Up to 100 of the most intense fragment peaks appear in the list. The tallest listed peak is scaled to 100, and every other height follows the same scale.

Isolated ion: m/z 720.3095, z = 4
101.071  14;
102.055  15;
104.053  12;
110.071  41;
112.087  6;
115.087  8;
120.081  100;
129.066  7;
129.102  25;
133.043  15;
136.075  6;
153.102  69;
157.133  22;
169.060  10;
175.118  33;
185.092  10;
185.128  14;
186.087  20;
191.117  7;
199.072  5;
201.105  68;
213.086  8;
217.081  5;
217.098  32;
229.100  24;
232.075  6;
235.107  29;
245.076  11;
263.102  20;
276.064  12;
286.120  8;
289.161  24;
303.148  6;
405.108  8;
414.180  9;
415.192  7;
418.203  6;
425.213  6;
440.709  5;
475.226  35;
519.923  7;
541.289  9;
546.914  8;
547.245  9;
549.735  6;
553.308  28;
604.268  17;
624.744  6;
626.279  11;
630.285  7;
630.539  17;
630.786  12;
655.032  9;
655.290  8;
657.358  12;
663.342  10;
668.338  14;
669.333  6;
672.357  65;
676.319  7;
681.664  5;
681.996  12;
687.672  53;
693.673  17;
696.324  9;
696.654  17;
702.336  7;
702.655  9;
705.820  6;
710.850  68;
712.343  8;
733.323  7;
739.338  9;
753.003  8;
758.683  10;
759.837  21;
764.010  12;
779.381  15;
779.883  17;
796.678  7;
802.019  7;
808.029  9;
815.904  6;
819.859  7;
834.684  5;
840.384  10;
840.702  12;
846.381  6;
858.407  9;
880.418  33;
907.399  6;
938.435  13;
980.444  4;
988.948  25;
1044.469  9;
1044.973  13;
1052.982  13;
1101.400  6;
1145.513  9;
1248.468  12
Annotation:
| m/z | ion |
|---|---|
| 175.118 | y1 +R |
| 425.213 | y3 +YS |
| 553.308 | y4 +K |
| 668.338 | y5 +D |
| 880.418 | y7 +PD |
| 440.709 | y7²⁺ |
| 759.837 | y12²⁺ |
| 907.399 | y15²⁺ +SAH |
| 796.678 | y20³⁺ |
| 263.102 | b2 +FD |
| 475.226 | y8-H3PO4²⁺ |
| 710.850 | y12-H3PO4²⁺ |
| 779.381 | y13-H3PO4²⁺ |
| 819.859 | y13-NH3²⁺ |
| 858.407 | y15-H3PO4²⁺ |
| 938.435 | y16-H3PO4²⁺ |
| 988.948 | y17-H3PO4²⁺ |
| 1052.982 | y18-H3PO4²⁺ |
| 1145.513 | y20-H3PO4²⁺ |
| 235.107 | a2 |
| 286.120 | internal-PMG |
| 414.180 | internal-PMGQ |
| 415.192 | internal-GQQT |
| 101.071 | imm(Q) |
| 104.053 | imm(M) |
| 110.071 | imm(H) |
| 112.087 | imm(R-NH3) |
| 120.081 | imm(F) |
| 133.043 | imm(C(cam)) |
| 136.075 | imm(Y) |
| 779.883 | y13-H3PO4²⁺ iso1 |
Top hit: FDPMGQQTC(cam)SAHPARFS(ph)PDDKYSR [secure, 99%]
Chemical formula: C119H177N36O42PS2
Theoretical neutral mass: 2877.2000 Da
Explained intensity: 40%
Bond coverage: 9 of 23
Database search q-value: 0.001
Precursor neutral mass: 2877.209 Da
Stretches of unproven order: F1-D2, P3-M4, G5-C9, S10-H12, P13-S17, P18-D19, Y22-S23

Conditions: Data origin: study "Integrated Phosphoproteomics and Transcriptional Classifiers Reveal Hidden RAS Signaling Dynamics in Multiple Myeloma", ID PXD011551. Species of origin: Homo sapiens. Phosphoproteomics of human multiple myeloma cell lines to study RAS-related signaling. Here two lines, MM.1S and AMO-1, are profiled in three biological replicates each, label-free. Conditions of this sample: health: multiple myeloma; strain: AMO-1; extract: phosphopeptide enrichment (Fe3+-IMAC). The sample was digested using trypsin. Peptides were fragmented with HCD and the spectra were recorded on Q Exactive Plus.